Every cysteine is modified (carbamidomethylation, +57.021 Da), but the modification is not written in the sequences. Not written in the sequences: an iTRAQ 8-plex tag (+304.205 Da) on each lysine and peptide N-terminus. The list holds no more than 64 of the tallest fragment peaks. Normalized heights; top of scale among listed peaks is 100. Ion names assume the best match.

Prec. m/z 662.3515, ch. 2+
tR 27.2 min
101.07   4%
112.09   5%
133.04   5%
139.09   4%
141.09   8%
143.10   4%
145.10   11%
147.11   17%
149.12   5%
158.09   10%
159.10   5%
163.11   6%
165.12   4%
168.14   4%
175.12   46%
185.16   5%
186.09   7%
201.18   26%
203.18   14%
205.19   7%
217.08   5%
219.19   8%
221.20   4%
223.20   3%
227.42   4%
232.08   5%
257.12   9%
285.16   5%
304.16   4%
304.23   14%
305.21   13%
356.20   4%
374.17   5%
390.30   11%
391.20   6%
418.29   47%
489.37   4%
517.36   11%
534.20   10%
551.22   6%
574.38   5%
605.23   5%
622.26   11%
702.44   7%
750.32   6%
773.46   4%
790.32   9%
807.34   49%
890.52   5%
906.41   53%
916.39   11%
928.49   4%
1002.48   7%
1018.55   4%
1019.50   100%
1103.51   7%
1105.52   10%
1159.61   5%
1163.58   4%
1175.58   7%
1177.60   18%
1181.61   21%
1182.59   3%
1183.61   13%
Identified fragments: 101.07: imm Q, 112.09: imm R-NH3, 133.04: imm C(cam), 158.09: y1-NH3, 175.12: y1, 186.09: int GQ, 217.08: int SE, 232.08: int AC, 257.12: int GQA, 285.16: int VGQ, 304.16: y2, 374.17: y3-NH3, 390.30: a1, 391.20: y3, 418.29: b1, 489.37: a2, 517.36: b2, 534.20: y4-NH3, 551.22: y4, 574.38: b3, 605.23: y5-NH3, 622.26: y5, 702.44: b4, 750.32: y6, 790.32: y7-NH3, 807.34: y7, 906.41: y8
Shortlist:
#1 LVGQACSER [confident, 99%]
PTMs: only the fixed ones
Formula: C47[13C]7H94N17[15N]O18S
Error: -2.6 ppm
Explained intensity: 47%
Backbone bonds with an ion: 8 of 8
Order taken from the database: none

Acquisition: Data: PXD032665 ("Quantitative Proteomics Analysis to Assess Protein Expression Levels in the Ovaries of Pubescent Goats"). The specimen is from Capra hircus. The sample: strain: Anhui white goat; material: ovary; itraq mix: prepubertal and pubertal ovaries. Digestion of the proteins employed trypsin. Instrument of acquisition: Q Exactive HF.